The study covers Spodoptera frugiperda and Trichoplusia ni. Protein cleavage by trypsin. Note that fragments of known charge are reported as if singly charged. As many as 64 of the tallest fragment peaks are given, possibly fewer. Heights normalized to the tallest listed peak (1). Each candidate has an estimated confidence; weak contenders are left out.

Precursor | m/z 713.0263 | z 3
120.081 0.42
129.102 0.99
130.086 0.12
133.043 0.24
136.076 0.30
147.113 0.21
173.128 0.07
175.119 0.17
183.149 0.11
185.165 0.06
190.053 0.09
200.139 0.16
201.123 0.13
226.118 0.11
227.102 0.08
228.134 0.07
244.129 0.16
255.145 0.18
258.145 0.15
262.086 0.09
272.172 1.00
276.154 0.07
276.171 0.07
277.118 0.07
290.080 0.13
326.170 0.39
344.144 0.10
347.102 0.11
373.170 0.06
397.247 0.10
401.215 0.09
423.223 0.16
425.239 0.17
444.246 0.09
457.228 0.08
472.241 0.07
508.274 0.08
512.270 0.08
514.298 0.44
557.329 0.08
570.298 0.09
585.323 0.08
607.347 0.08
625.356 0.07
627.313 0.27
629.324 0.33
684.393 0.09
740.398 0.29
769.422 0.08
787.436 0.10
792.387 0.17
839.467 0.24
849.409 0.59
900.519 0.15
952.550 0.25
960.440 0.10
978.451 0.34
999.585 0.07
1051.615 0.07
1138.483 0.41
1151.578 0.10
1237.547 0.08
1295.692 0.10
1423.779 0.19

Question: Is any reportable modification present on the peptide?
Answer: Yes: carbamidomethylation on C10.

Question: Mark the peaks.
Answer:
175.12  y1 +R
272.17  y2 +P
401.22  y3 +E
514.30  y4 +L
629.32  y5 +D
792.39  y6 +Y
849.41  y7 +G
978.45  y8 +E
1138.48  y9 +C[Carbamidomethyl]
1237.55  y10 +V
276.17  b2 +FK
787.44  b7
900.52  b8 +L
999.59  b9 +V
255.15  y2-NH3
960.44  y8-H2O
769.42  b7-H2O
173.13  SL-CO internal
201.12  SL internal
227.10  EP internal
262.09  C[Carbamidomethyl]E-CO internal
290.08  C[Carbamidomethyl]E internal
326.17  PLD internal
347.10  C[Carbamidomethyl]EG internal
425.24  PLDV internal
512.27  PLDVS internal
625.36  PLDVSL internal
120.08  F immonium
133.04  C(cam) immonium
136.08  Y immonium

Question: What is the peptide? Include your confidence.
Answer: FKPLDVSLVC[Carbamidomethyl]EGYDLEPR - 99%

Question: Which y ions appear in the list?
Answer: y1, y2, y3, y4, y5, y6, y7, y8, y9 and y10.

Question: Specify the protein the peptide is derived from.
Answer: SFRICE_024496 (SFRICE_024496, A0A2H1VDW4, Spodoptera frugiperda), residues 22 to 39.

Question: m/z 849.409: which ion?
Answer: The peak at m/z 849.409 is the ion y7, which here means the last 7 residues (GYDLEPR), charge 1+.